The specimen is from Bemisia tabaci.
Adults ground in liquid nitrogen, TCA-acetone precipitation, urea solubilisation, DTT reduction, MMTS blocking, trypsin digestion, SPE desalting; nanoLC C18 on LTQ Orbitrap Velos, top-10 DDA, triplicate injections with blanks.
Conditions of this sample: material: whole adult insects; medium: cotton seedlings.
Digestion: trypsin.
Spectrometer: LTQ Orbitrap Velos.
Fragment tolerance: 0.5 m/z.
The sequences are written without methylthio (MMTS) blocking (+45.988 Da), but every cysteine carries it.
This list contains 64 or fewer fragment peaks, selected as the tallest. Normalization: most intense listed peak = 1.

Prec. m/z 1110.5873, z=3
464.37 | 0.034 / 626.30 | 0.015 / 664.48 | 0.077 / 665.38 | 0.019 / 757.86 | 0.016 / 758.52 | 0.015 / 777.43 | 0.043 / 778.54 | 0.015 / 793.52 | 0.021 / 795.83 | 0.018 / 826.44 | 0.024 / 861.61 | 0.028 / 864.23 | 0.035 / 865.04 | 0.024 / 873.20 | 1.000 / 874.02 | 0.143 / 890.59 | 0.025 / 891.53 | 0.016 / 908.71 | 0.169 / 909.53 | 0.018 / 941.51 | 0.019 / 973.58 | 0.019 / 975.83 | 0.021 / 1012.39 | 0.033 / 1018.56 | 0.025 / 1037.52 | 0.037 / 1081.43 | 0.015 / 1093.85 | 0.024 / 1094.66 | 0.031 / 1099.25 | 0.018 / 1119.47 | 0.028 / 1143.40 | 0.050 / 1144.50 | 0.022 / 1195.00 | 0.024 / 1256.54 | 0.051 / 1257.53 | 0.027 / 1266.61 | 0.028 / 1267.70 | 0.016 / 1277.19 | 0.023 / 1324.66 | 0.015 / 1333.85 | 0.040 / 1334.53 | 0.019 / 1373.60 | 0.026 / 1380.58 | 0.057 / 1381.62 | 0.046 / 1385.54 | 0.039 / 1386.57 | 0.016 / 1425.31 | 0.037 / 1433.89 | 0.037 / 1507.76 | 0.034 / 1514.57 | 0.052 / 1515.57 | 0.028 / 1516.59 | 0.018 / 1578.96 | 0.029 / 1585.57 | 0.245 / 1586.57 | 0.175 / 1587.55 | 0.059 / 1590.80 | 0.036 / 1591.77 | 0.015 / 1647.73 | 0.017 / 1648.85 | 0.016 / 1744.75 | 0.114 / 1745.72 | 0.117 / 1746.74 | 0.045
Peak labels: 777.43 is y7, 778.54 is y7+i, 826.44 is b7, 873.20 is y16(2+), 908.71 is y17(2+), 975.83 is b18(2+), 1012.39 is b9, 1018.56 is y9, 1037.52 is y19(2+), 1119.47 is y10, 1143.40 is b10, 1144.50 is b10+i, 1195.00 is y22(2+), 1256.54 is b11, 1257.53 is b11+i, 1266.61 is y11, 1267.70 is y11+i, 1277.19 is b23(2+), 1373.60 is y25(2+), 1380.58 is y12, 1381.62 is y12+i, 1385.54 is b12, 1386.57 is b12+i, 1433.89 is b26(2+), 1514.57 is b13, 1515.57 is b13+i, 1585.57 is b14, 1586.57 is b14+i, 1590.80 is y14, 1591.77 is y14+i, 1647.73 is y15, 1648.85 is y15+i, 1744.75 is y16, 1745.72 is y16+i
Candidate peptides:
1. LVNEKELDAMLEEAPGPINFTQLLSLFAAR, very strong, 99%
Modified residues: none; Elemental formula: C150H241N37O46S; Monoisotopic mass: 3328.7377 Da; Mass error: +0.7 ppm; Explained intensity: 74%; Cleavages seen: 17 of 29; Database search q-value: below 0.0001; Protein match: EF-hand domain-containing protein (BEMITA_LOCUS13021, A0A9P0FA61); Residues: 97-126; Protein's organism: Bemisia tabaci; Precursor neutral mass: 3328.740 Da